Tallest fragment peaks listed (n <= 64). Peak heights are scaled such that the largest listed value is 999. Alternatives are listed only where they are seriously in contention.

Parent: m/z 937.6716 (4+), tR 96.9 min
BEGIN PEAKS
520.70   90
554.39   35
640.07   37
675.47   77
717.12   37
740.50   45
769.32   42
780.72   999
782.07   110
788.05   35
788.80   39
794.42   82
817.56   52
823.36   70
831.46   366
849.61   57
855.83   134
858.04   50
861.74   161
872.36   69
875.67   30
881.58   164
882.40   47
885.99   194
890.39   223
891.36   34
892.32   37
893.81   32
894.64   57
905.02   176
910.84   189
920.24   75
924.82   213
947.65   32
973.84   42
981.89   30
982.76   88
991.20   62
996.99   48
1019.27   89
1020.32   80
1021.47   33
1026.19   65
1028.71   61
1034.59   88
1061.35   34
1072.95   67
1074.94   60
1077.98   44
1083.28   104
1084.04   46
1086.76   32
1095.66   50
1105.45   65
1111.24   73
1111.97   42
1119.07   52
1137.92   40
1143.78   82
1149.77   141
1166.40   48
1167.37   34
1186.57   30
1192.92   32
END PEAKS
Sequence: (+42.01)-MEDDDNQEFDSGSADSSNTTPIAANEAC(+57.02)K(+229.16)K(+229.16)
ID confidence: 99%
Modifications: acetylation on the N-terminus, carbamidomethylation on C28, a TMT 6/10/11-plex tag on K29 and a TMT 6/10/11-plex tag on K30; Formula: C146[13C]8H241N39[15N]2O63S2; Calculated mass: 3746.6565 Da; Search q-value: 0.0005; Observed mass: 3746.657 Da
Ion assignments:
BEGIN PEAKS
520.70   90 [none]
554.39   35 [none]
640.07   37 [none]
675.47   77 [none]
717.12   37 [none]
740.50   45 [none]
769.32   42 [none]
780.72   999 [y10^2+]
782.07   110 [none]
788.05   35 [none]
788.80   39 [none]
794.42   82 [y19^3+]
817.56   52 [none]
823.36   70 [none]
831.46   366 [y11^2+]
849.61   57 [none]
855.83   134 [none]
858.04   50 [none]
861.74   161 [y21^3+]
872.36   69 [none]
875.67   30 [none]
881.58   164 [y12^2+]
882.40   47 [none]
885.99   194 [none]
890.39   223 [b7]
891.36   34 [b7 isotope]
892.32   37 [none]
893.81   32 [none]
894.64   57 [none]
905.02   176 [none]
910.84   189 [y22^3+]
920.24   75 [none]
924.82   213 [none]
947.65   32 [none]
973.84   42 [none]
981.89   30 [none]
982.76   88 [none]
991.20   62 [none]
996.99   48 [none]
1019.27   89 [b8]
1020.32   80 [none]
1021.47   33 [none]
1026.19   65 [none]
1028.71   61 [none]
1034.59   88 [none]
1061.35   34 [none]
1072.95   67 [none]
1074.94   60 [none]
1077.98   44 [none]
1083.28   104 [y16^2+]
1084.04   46 [none]
1086.76   32 [none]
1095.66   50 [none]
1105.45   65 [none]
1111.24   73 [none]
1111.97   42 [none]
1119.07   52 [none]
1137.92   40 [none]
1143.78   82 [none]
1149.77   141 [none]
1166.40   48 [b9]
1167.37   34 [b9 isotope]
1186.57   30 [none]
1192.92   32 [none]
END PEAKS

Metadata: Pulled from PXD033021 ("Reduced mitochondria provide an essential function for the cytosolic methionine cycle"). The sample analysed here came from Paratrimastix pyriformis. Conditions of this sample: material: cells; tmt channels: differential centrifugation subcellular fractions (LOPIT). Digestion of the proteins employed trypsin. Precursors were fragmented using CID; instrument: Orbitrap Fusion. Fragment masses are of low resolution, good to about 0.5 m/z.